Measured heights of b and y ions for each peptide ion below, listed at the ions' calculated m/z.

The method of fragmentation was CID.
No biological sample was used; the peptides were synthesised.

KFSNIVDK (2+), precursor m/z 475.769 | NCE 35
[147.113,6] "y1"
[237.650,2] "y4^2"
[262.140,14] "y2"
[276.171,5] "b2"
[294.671,3] "y5^2"
[345.203,2] "b6^2"
[361.208,7] "y3"
[363.203,2] "b3"
[402.716,18] "b7^2"
[411.721,4] "y7^2"
[588.335,4] "y5"
[590.330,4] "b5"
[675.367,43] "y6"
[689.398,13] "b6"
[804.425,23] "b7"
[822.436,100] "y7"

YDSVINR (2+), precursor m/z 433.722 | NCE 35
[175.119,7] "y1"
[251.161,20] "y4^2"
[279.098,65] "b2"
[289.162,14] "y2"
[294.677,2] "y5^2"
[366.130,12] "b3"
[402.246,72] "y3"
[465.198,8] "b4"
[501.314,15] "y4"
[578.282,4] "b5"
[588.346,100] "y5"
[692.325,2] "b6"
[703.373,9] "y6"

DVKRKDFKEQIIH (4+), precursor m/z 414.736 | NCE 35
[156.077,3] "y1"
[256.485,2] "y6^3"
[269.161,1] "y2"
[314.200,2] "b5^2"
[371.714,3] "b6^2"
[382.245,9] "y3"
[382.880,2] "b9^3"
[384.224,1] "y6^2"
[386.549,100] "y9^3"
[438.582,2] "y10^3"
[457.758,9] "y7^2"
[463.261,1] "b11^3"
[481.281,15] "y11^3"
[499.299,1] "b4"
[500.956,7] "b12^3"
[509.296,5] "b8^2"
[510.303,1] "y4"
[514.303,3] "y12^3"
[515.272,4] "y8^2"
[639.346,1] "y5"

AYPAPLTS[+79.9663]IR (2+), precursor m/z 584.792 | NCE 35
[235.108,4] "b2"
[332.160,2] "b3"
[383.697,3] "y6^2"
[403.198,4] "b4"
[419.215,11] "y7^2"
[467.742,100] "y8^2"
[500.250,2] "b5"
[549.273,2] "y9^2"
[556.249,2] "y4"
[766.386,12] "y6"
[934.476,8] "y8"

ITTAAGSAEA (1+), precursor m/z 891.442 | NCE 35
[434.188,2] "y5"
[458.261,5] "b5"
[505.225,14] "y6"
[515.282,2] "b6"
[576.262,7] "y7"
[602.314,12] "b7"
[673.352,35] "b8"
[677.310,8] "y8"
[802.394,100] "b9"

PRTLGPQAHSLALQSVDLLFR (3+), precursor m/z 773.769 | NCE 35
[254.161,2] "b2"
[322.187,6] "y2"
[355.209,2] "b3"
[375.716,2] "b7^2"
[411.235,2] "b8^2"
[435.271,7] "y3"
[468.293,2] "b4"
[479.764,20] "b9^2"
[523.281,25] "b10^2"
[525.314,4] "b5"
[545.816,2] "y9^2"
[548.355,28] "y4"
[579.823,22] "b11^2"
[581.335,2] "y10^2"
[615.341,100] "b12^2"
[622.367,2] "b6"
[663.382,37] "y5"
[671.883,76] "b13^2"
[681.393,2] "y12^2"
[735.912,75] "b14^2"
[749.922,8] "y13^2"
[750.426,16] "b7"
[762.451,51] "y6"
[779.428,2] "b15^2"
[785.441,1] "y14^2"
[821.463,25] "b8"
[828.963,14] "b16^2"
[849.483,53] "y7"
[886.476,36] "b17^2"
[897.997,4] "y16^2"
[926.507,4] "y17^2"
[943.018,18] "b18^2"
[958.522,8] "b9"
[977.541,46] "y8"
[983.049,1] "y18^2"
[999.560,24] "b19^2"
[1033.573,8] "y19^2"
[1045.554,1] "b10"
[1073.094,6] "b20^2"
[1090.625,42] "y9"
[1158.638,1] "b11"
[1161.663,36] "y10"
[1229.675,2] "b12"
[1274.747,13] "y11"
[1342.759,2] "b13"
[1361.779,16] "y12"
[1498.838,1] "y13"